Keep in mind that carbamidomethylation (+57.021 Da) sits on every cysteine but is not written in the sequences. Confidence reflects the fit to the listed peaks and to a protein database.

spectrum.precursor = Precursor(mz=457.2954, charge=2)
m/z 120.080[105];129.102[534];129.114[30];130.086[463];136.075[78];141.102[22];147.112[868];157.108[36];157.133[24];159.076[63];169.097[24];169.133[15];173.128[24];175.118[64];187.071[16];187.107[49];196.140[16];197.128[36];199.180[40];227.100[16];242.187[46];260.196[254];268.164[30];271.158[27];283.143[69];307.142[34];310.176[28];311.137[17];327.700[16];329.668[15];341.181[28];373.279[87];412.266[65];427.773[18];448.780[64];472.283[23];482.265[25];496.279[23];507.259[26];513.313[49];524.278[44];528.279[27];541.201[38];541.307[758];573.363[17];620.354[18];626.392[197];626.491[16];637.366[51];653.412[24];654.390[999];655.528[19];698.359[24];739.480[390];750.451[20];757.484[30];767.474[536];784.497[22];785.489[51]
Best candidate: RAIAELIK (50%) / RAIAELLK (50%)
These differ only by I and L, which have the same mass.
What each peak is for the first candidate: 129.10: y(1)-H2O | 129.11: a(1) | 130.09: y(1)-NH3 | 147.11: y(1) | 242.19: y(2)-H2O | 260.20: y(2) | 271.16: b(5)++ | 327.70: b(6)++ | 373.28: y(3) | 412.27: b(4) | 448.78: precursor-NH3++ | 513.31: a(5) | 524.28: b(5)-NH3 | 541.31: b(5) | 573.36: y(5) | 626.39: a(6) | 637.37: b(6)-NH3 | 654.39: b(6) | 739.48: a(7) | 750.45: b(7)-NH3 | 757.48: y(7) | 767.47: b(7)

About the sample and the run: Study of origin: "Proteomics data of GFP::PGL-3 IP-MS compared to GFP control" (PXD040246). Taxon: Caenorhabditis elegans. Conditions of this sample: material: embryos; treatment: heat stress (26 °C); extract: GFP-Trap immunoprecipitation. Proteolysis was carried out with trypsin. Acquisition: HCD on Orbitrap Exploris 480.